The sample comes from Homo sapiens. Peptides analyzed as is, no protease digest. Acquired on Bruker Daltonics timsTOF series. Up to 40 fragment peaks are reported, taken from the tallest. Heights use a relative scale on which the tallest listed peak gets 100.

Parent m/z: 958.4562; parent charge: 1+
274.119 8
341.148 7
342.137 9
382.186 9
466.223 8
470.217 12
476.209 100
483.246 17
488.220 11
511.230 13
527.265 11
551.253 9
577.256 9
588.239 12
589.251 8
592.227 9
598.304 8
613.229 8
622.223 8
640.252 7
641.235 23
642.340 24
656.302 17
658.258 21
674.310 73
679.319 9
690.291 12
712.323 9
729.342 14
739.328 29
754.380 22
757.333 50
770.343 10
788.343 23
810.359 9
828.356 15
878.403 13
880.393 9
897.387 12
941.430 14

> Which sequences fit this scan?
AVNPTPSSW
Conf.: confident

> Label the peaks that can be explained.
476.209 = y4, 577.256 = y5, 674.310 = y6, 788.343 = y7, 483.246 = b5, 754.380 = b8, 274.119 = y2-H2O, 656.302 = y6-H2O, 770.343 = y7-H2O, 466.223 = b5-NH3, 941.430 = parent-NH3, 470.217 = internal-PTPSS

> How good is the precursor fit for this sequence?
The m/z calculates to 958.4629, so the error is -7.0 ppm.